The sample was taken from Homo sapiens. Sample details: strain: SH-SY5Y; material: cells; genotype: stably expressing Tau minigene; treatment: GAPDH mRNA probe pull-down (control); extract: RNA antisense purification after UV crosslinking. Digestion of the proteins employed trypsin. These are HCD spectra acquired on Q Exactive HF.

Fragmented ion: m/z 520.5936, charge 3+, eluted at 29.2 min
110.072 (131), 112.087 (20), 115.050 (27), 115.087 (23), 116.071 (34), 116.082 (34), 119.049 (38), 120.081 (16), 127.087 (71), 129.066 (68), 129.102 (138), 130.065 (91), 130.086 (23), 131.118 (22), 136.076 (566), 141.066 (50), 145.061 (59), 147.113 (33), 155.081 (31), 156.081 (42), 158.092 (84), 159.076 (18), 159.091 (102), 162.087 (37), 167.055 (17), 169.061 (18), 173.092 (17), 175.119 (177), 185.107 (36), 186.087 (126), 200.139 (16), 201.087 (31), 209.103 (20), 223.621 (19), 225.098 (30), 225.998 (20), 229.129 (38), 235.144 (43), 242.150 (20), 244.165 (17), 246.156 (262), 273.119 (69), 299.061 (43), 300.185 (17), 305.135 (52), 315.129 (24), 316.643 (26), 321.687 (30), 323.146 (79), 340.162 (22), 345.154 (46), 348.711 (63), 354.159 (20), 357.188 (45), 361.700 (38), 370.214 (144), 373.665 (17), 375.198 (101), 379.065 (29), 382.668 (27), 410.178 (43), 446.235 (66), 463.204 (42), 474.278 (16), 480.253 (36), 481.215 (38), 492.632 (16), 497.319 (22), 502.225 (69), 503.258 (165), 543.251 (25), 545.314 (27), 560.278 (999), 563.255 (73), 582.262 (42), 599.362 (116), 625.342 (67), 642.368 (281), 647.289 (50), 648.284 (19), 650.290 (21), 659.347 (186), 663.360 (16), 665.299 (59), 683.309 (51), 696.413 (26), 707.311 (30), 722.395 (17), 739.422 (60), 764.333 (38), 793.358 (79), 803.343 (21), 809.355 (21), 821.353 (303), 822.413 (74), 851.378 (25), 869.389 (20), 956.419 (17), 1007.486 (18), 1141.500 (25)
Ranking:
1. RGFSDSGGGPPAK(+43.01)QR, 90%
Calculated mass: 1558.7601 Da
Intensity explained: 25%
Cleavages seen: 9 of 14
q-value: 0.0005
From protein: Pinin (PNN, Q9H307)
Order not fixed by the main ion series: R1-D5, K13-Q14
Peaks accounted for: 175.12 [y(1)] | 474.28 [y(3)] | 545.31 [y(4)] | 642.37 [y(5)] | 321.69 [y(5)++] | 739.42 [y(6)] | 370.21 [y(6)++] | 563.26 [b(5)] | 650.29 [b(6)] | 707.31 [b(7)] | 354.16 [b(7)++] | 764.33 [b(8)] | 382.67 [b(8)++] | 821.35 [b(9)] | 158.09 [y(1)-NH3] | 229.13 [y(3)-NH3++] | 625.34 [y(5)-NH3] | 722.40 [y(6)-NH3] | 361.70 [y(6)-NH3++] | 316.64 [b(6)-H2O++] | 345.15 [b(7)-H2O++] | 373.67 [b(8)-H2O++] | 803.34 [b(9)-H2O] | 793.36 [a(9)] | 112.09 [R-NH3 immonium] | 120.08 [F immonium]